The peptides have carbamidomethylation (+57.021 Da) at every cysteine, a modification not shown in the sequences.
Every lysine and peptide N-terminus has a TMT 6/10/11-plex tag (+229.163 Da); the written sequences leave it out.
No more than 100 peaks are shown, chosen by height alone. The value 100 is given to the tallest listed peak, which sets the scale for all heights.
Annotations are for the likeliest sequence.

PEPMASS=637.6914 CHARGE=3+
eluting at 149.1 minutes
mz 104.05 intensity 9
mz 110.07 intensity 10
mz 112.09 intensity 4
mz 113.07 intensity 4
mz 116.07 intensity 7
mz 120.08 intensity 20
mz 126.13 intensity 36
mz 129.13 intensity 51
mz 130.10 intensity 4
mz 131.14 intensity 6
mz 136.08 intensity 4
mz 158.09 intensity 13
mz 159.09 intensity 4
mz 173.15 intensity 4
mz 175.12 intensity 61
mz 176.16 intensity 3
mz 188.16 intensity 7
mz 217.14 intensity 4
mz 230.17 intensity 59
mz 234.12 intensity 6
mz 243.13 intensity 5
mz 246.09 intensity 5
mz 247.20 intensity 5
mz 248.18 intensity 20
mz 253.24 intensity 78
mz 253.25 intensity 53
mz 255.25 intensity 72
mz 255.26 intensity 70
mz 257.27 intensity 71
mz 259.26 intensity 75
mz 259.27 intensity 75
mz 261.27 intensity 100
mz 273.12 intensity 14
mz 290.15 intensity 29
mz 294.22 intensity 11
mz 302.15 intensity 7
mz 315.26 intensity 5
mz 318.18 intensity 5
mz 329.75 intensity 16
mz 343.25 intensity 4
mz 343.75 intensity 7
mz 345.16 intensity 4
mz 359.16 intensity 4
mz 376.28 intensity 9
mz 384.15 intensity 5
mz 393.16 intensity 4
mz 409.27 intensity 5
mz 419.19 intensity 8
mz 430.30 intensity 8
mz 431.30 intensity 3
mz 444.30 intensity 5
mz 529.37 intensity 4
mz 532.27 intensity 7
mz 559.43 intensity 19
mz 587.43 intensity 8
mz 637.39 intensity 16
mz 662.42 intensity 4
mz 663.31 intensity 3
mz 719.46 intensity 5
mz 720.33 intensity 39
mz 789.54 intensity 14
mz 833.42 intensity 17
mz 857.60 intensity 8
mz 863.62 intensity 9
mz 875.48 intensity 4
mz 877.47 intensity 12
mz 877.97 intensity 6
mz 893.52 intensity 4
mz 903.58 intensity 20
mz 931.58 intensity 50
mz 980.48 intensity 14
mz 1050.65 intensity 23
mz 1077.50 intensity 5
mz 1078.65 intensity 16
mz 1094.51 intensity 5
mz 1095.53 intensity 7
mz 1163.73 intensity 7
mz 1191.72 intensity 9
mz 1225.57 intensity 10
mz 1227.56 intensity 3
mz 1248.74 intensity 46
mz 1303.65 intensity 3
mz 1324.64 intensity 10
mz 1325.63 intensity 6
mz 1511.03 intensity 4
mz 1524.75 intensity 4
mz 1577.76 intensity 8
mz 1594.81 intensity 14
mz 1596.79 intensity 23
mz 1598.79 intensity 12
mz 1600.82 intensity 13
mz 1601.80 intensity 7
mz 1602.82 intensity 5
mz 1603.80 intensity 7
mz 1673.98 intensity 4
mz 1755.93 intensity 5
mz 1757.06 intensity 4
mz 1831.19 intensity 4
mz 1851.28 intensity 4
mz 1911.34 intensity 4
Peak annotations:
175.12 y1 +R
290.15 y2 +D
419.19 y3 +E
532.27 y4 +I
663.31 y5 +M
720.33 y6 +G
833.42 y7 +L
980.48 y8 +F
1225.57 y10 +MN
1324.64 y11 +V
587.43 b1 +K
294.22 b1++
343.75 b2++ +V
409.27 b3++ +M
931.58 b4 +N
1078.65 b5 +F
1191.72 b6 +L
1248.74 b7 +G
158.09 y1-NH3
273.12 y2-NH3
1077.50 y9-NH3
559.43 a1
789.54 a3
903.58 a4
1050.65 a5
1163.73 a6
302.15 int LGM
318.18 int FLG
345.16 int VMN
393.16 int MNF
104.05 M immonium
112.09 R-NH3 immonium
120.08 F immonium
230.17 cleaved tag
126.13 tag reporter
129.13 tag reporter
131.14 tag reporter
Best match: KVMNFLGMIEDR (0.99)
Precursor mass error: +0.0 ppm
Intensity explained: 41%
Cleavages seen: 11 of 11
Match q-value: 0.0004
Source protein: Large ribosomal subunit protein uL29m (MGAL_10B008362, A0A8B6BKU1)
Protein positions: 166-177
Organism: Mytilus galloprovincialis
Neutral mass: 1910.052 Da

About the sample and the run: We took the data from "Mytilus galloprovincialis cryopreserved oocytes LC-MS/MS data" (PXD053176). The sample is from Mytilus galloprovincialis. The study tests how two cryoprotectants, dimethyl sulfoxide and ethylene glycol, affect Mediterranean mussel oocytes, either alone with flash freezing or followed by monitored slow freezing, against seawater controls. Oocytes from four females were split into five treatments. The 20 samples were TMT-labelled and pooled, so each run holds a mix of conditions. The sample: material: oocytes; multiplexed conditions: seawater control, DMSO 1.5 M, ethylene glycol 1.5 M, each cryoprotectant with flash freezing or monitored slow freezing; fraction: 8. The proteins were cleaved with trypsin. Data were collected on LTQ Orbitrap Elite.